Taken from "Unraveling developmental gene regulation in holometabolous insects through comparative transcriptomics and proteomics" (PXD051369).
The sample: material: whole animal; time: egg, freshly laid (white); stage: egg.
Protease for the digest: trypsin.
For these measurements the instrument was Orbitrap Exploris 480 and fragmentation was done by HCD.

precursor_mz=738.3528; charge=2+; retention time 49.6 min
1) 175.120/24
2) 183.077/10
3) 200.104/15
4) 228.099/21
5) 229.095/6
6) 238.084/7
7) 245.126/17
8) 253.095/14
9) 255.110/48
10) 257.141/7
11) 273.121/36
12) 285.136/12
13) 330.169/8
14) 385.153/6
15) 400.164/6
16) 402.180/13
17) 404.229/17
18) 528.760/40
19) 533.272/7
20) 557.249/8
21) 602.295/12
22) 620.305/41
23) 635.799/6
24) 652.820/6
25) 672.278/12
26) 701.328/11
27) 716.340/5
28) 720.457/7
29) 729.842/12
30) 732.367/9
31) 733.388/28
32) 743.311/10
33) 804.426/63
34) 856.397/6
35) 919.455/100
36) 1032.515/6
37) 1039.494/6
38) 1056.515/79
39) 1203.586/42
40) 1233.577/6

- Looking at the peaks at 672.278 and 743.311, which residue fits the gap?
  The residue matching the gap of 71.033 is alanine (A), residue mass 71.037.

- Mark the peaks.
  175.120: y1; 404.229: y3; 533.272: y4; 620.305: y5; 733.388: y6; 804.426: y7; 919.455: y8; 1056.515: y9; 528.760: y9 2+; 1203.586: y10; 602.295: y10 2+; 652.820: y11 2+; 273.121: b2; 557.249: b4; 672.278: b5; 743.311: b6; 856.397: b7; 1039.494: y9-NH3; 255.110: b2-H2O; 402.180: b3-H2O; 245.126: a2; 729.842: p-NH3 2+; 253.095: int(HD); 257.141: int(FH-CO); 285.136: int(FH); 330.169: int(ISE); 400.164: int(FHD)

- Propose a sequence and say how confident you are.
  (cam)-NTFHDAISETQR 90%

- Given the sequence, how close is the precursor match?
  The expected m/z is 738.3473, making the error +7.4 ppm.

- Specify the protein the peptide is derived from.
  Egg-specific protein (693022, Q17219), residues 171 to 182.

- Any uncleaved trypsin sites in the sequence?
  Zero missed sites.

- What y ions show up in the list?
  y1, y3, y4, y5, y6, y7, y8, y9, y10 and y11.